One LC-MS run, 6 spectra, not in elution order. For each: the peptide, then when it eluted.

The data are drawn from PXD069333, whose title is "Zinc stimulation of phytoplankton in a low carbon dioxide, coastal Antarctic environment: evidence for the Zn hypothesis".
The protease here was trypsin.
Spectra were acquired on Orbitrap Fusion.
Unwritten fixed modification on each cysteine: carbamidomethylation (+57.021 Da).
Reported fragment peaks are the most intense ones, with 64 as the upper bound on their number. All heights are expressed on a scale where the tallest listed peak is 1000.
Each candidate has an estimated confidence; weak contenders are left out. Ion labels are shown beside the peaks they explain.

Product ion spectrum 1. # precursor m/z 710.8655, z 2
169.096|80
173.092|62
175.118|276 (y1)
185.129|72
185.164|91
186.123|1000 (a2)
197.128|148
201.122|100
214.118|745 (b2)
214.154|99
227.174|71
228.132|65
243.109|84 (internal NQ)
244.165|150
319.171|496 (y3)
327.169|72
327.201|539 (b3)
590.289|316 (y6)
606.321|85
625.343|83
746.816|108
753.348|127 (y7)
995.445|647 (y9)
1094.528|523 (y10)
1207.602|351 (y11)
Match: NVLVNQYGVDGSR (confidence 0.99)
tR = 74.8 min

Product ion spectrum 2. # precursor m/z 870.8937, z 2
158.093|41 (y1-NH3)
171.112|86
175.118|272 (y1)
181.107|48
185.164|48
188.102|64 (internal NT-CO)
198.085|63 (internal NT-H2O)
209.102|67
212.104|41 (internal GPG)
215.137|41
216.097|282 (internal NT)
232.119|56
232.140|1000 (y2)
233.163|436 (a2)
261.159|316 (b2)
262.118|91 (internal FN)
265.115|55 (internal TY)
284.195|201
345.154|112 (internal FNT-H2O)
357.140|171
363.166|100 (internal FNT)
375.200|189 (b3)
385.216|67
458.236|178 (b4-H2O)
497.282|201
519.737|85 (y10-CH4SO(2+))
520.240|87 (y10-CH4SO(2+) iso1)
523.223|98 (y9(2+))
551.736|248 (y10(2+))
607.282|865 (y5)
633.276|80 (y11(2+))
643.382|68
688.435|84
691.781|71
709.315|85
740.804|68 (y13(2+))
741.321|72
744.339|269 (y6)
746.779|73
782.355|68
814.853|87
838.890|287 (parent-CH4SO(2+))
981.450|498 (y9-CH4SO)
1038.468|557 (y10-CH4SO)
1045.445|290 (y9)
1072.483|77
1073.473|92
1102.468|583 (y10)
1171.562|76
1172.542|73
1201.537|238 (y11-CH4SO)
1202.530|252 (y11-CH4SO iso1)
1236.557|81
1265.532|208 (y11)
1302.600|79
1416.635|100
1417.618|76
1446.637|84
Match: IFNTYGPGM[+15.9949]HPYDGR (confidence 0.98)
tR = 72.5 min

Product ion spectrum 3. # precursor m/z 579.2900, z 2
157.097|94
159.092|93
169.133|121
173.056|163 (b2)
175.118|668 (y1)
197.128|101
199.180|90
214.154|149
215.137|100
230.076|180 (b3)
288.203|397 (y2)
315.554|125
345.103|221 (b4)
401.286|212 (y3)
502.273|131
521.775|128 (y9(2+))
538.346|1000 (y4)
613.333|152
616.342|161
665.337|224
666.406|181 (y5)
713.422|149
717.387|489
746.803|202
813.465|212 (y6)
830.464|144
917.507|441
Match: DGGDFQHILR (confidence 0.99)
tR = 84.4 min

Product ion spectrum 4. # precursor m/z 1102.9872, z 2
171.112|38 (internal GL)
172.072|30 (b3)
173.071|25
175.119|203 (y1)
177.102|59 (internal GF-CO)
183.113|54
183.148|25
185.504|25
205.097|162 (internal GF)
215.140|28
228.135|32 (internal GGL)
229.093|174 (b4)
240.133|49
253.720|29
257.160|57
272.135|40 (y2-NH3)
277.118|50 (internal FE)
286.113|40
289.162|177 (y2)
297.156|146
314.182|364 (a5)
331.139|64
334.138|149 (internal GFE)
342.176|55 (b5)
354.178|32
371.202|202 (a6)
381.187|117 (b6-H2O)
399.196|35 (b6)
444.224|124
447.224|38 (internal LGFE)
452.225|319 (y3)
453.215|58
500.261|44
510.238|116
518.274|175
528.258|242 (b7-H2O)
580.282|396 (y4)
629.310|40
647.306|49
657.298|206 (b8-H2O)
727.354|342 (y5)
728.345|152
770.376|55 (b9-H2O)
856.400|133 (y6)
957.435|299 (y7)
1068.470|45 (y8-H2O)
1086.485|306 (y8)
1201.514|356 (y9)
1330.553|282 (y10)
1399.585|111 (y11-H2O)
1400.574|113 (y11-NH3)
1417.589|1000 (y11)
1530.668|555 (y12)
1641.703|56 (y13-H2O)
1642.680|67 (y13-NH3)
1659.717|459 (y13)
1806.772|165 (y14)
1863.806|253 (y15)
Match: GGGGLGFELSEDETEFQYNR (confidence 0.99)
tR = 150.1 min

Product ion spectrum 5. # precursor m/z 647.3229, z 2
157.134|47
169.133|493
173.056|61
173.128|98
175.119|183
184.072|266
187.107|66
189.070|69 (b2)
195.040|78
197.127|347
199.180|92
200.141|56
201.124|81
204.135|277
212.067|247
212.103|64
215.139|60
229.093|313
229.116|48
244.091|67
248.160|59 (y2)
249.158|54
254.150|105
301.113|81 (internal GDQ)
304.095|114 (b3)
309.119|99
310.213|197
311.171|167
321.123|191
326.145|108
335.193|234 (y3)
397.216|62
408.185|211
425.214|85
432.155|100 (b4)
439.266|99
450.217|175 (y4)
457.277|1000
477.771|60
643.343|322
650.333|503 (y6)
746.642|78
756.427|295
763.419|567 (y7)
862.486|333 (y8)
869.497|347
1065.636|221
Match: MGDQVLSIDSTK (confidence 0.99)
Looks chimeric with: NNPVLIGEPGVGK (2+, m/z 647.36): y2 204.135, b2 229.093, b3 326.145, b4 425.214, y5 457.277, y7 643.343, y8 756.427
tR = 83.5 min

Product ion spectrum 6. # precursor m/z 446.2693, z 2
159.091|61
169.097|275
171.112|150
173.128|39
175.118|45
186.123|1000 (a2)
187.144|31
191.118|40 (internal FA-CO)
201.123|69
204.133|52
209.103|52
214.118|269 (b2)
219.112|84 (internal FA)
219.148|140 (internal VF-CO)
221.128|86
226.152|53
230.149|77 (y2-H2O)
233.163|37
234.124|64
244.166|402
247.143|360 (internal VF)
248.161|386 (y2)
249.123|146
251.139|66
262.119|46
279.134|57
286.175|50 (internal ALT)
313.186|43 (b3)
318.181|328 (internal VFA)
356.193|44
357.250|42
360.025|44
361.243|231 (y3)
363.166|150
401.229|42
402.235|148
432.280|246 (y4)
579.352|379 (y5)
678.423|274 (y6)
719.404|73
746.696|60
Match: NVVFALTK (confidence 0.99)
tR = 98.5 min